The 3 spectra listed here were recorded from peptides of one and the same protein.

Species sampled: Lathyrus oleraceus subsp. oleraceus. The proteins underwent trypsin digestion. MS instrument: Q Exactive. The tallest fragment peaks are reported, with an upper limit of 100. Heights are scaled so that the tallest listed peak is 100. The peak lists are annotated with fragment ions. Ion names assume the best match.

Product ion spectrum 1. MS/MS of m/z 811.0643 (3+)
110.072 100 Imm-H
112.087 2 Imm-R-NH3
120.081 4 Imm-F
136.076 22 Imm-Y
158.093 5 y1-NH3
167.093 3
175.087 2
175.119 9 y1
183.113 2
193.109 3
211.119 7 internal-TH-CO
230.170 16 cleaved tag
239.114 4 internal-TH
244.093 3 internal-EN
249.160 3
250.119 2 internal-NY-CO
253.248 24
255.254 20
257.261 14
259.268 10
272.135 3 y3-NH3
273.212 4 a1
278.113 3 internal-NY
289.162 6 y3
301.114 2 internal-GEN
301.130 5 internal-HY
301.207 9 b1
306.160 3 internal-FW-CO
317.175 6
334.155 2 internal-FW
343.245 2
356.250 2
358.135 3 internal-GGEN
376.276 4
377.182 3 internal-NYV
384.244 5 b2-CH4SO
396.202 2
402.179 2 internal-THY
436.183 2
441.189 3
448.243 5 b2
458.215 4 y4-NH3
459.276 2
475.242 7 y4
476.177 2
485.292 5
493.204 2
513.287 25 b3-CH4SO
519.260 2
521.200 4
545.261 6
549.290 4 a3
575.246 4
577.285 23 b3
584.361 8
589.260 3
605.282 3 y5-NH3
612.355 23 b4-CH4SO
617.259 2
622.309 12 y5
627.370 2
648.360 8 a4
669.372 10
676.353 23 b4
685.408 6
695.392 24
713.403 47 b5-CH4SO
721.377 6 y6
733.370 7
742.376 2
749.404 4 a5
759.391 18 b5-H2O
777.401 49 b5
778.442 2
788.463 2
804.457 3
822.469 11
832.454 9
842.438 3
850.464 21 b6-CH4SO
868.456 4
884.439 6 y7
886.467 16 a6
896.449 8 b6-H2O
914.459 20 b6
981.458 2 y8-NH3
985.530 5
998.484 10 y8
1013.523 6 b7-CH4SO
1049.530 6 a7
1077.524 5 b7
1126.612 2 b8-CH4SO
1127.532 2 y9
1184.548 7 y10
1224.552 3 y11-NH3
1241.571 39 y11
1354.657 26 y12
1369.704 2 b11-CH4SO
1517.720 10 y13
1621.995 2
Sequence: [+229.1629]-AM[+15.9949]EVTHYLGGENYVFWGGR - confident

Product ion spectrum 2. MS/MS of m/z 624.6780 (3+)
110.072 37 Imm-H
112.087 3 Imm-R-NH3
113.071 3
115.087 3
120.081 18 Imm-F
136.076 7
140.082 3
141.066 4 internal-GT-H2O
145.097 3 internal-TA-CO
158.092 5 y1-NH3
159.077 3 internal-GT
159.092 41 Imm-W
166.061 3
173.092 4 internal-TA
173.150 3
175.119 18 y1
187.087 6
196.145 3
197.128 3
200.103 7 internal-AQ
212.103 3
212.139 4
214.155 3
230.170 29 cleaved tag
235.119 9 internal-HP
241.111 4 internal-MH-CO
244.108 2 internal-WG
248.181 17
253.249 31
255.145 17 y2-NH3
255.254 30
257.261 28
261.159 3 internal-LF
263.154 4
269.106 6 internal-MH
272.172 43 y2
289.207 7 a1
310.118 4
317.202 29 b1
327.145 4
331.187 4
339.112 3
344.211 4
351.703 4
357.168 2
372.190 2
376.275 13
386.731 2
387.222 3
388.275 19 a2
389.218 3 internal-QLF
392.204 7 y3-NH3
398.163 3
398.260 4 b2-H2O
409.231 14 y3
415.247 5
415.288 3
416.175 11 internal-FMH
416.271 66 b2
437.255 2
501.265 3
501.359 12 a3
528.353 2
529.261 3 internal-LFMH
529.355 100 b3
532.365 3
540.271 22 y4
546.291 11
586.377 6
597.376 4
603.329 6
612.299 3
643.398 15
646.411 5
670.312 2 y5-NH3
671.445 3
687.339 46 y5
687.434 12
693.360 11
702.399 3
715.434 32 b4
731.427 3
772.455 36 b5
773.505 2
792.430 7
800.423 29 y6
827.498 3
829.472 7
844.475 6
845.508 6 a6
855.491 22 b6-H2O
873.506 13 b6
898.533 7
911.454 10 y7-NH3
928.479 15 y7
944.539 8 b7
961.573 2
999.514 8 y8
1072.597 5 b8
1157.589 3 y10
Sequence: [+229.1629]-SVLWGTAQLFMHPR - confident

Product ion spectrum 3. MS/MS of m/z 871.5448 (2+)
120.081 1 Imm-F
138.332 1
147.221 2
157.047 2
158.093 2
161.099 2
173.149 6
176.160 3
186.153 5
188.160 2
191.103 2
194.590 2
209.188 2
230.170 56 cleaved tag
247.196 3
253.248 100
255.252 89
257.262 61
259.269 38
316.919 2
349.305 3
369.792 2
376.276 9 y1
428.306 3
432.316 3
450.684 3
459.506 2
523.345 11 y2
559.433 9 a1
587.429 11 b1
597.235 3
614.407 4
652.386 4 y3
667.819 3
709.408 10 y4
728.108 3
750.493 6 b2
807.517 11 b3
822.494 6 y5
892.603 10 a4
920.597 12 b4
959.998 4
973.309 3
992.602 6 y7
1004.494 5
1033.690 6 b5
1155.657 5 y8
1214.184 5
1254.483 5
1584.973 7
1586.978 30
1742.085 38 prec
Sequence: [+229.1629]-K[+229.1629]YGLIGEFK[+229.1629] - confident

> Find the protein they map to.
Xylose isomerase (KIW84_040385, A0A9D4XA28, Pisum sativum).

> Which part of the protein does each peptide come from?
SVLWGTAQLFMHPR (179-192), AMEVTHYLGGENYVFWGGR (216-234), KYGLIGEFK (299-307).

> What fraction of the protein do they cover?
9% coverage, from 42 of 479 residues.